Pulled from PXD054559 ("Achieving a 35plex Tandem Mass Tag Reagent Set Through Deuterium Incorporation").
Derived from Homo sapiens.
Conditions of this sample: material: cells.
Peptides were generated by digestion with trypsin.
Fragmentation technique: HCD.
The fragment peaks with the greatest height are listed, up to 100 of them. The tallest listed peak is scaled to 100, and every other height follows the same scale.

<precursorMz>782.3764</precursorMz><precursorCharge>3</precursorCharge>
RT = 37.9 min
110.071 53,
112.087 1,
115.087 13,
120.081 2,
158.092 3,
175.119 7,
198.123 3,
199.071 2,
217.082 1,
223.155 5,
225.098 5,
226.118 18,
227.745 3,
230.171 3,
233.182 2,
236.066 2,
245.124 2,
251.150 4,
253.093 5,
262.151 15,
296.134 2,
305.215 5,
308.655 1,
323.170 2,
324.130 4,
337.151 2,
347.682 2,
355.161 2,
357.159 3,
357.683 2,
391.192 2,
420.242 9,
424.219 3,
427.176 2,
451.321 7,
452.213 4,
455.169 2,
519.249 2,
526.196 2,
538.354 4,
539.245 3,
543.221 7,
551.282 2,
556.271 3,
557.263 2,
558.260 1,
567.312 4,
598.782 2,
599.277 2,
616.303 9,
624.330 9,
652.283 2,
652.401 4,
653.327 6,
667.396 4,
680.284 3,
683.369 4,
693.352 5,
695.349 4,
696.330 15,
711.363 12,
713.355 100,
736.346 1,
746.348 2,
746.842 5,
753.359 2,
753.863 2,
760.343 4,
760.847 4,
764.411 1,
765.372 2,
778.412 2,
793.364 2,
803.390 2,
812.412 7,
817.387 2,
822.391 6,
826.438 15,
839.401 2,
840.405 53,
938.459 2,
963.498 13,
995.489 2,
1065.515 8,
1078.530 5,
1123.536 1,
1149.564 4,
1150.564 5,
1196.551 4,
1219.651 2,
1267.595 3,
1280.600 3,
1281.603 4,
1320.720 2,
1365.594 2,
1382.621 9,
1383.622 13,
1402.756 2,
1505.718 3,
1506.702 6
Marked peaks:
- 175.119: y1 +R
- 262.151: y2 +S
- 391.192: y3 +E
- 519.249: y4 +Q
- 616.303: y5 +P
- 308.655: y5 2+
- 713.355: y6 +P
- 826.438: y7 +L
- 963.498: y8 +H
- 1078.530: y9 +D
- 1149.564: y10 +A
- 1280.600: y11 +M
- 1505.718: y13 +PQ
- 753.359: y13 2+
- 420.242: b1 +(tmtpro)-D
- 567.312: b2 +F
- 624.330: b3 +G
- 711.363: b4 +S
- 840.405: b5 +E
- 1065.515: b7 +PQ
- 1196.551: b8 +M
- 1267.595: b9 +A
- 1382.621: b10 +D
- 760.343: b11 2+ +H
- 158.092: y1-NH3
- 245.124: y2-NH3
- 599.277: y5-NH3
- 695.349: y6-H2O
- 696.330: y6-NH3
- 693.352: b4-H2O
- 822.391: b5-H2O
- 1365.594: b10-NH3
- 683.369: a4
- 812.412: a5
- 198.123: int PQ-CO
- 199.071: int SE-H2O
- 217.082: int SE
- 223.155: int HL-CO
- 225.098: int DH-CO
- 226.118: int PQ
- 251.150: int HL
- 253.093: int DH
- 323.170: int PPQ
- 324.130: int ADH
- 337.151: int EPQ-H2O
- 355.161: int EPQ
- 357.159: int PQM
- 452.213: int PPQE
- 455.169: int MADH
- 539.245: int PPQES
- 543.221: int PQMAD
- 680.284: int PQMADH
- 110.071: imm(H)
- 112.087: imm(R-NH3)
- 120.081: imm(F)
- 305.215: whole tag
- 753.863: y13 2+ M+1
- 760.847: b11 2+ M+1
- 1150.564: y10 M+1
- 1383.622: b10 M+1
Best candidate: (tmtpro)-DFGSEPQMADHLPPQESR
Confidence: very high, 99%
Mods: a TMTpro tag on the N-terminus
Chemical formula: C94[13C]7H154N26[15N]2O34S
Theoretical neutral mass: 2344.1078 Da
Mass error: -0.2 ppm
Bonds covered: 16 of 17
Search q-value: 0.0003
Protein match: YLP motif-containing protein 1 (YLPM1, P49750)
Protein's organism: Homo sapiens